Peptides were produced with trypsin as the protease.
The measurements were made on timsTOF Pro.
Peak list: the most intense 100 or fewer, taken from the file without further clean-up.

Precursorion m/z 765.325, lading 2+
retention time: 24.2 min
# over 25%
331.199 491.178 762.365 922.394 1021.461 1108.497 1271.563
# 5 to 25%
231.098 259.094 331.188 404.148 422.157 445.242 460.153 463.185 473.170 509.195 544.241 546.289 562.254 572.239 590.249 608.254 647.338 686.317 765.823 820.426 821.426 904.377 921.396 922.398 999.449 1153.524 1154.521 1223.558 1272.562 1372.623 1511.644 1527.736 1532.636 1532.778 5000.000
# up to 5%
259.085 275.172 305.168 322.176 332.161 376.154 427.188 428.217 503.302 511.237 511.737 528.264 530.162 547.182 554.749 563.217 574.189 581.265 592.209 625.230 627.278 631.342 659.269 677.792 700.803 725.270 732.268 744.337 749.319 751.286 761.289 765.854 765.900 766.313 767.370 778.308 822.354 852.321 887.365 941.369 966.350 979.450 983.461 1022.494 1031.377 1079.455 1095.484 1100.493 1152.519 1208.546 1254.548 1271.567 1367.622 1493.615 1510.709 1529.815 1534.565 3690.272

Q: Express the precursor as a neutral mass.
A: 1528.635 Da, obtained as 2 × (m/z − 1.00728).

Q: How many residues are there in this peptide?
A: Residue count: 13.

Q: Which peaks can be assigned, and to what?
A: 331.20 = y3, 445.24 = y4, 546.29 = y5, 647.34 = y6, 762.37 = y7, 922.39 = y8, 1021.46 = y9, 511.24 = y9 2+, 1108.50 = y10, 554.75 = y10 2+, 1271.56 = y11, 700.80 = y12 2+, 259.09 = b2, 422.16 = b3, 509.20 = b4, 608.25 = b5, 428.22 = y4-NH3, 904.38 = y8-H2O, 1254.55 = y11-NH3, 627.28 = y11-H2O 2+, 404.15 = b3-H2O, 491.18 = b4-H2O, 590.25 = b5-H2O, 966.35 = b8-H2O, 231.10 = a2, 511.74 = y9 2+ isotope, 1272.56 = y11 isotope

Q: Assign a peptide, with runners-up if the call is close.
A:
1) EEYSVC(cam)DTTNPSK (confidence 99%)

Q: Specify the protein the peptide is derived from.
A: GroES-like protein (EDS130_LOCUS7995, A0A813WQW5, Adineta ricciae), residues 129 to 141; the same sequence is also encoded elsewhere (other genes: 4).

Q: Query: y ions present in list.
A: y3, y4, y5, y6, y7, y8, y9, y10, y11 and y12.

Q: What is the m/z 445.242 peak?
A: m/z 445.242, ion y4, the last 4 residues (NPSK), charge 1+.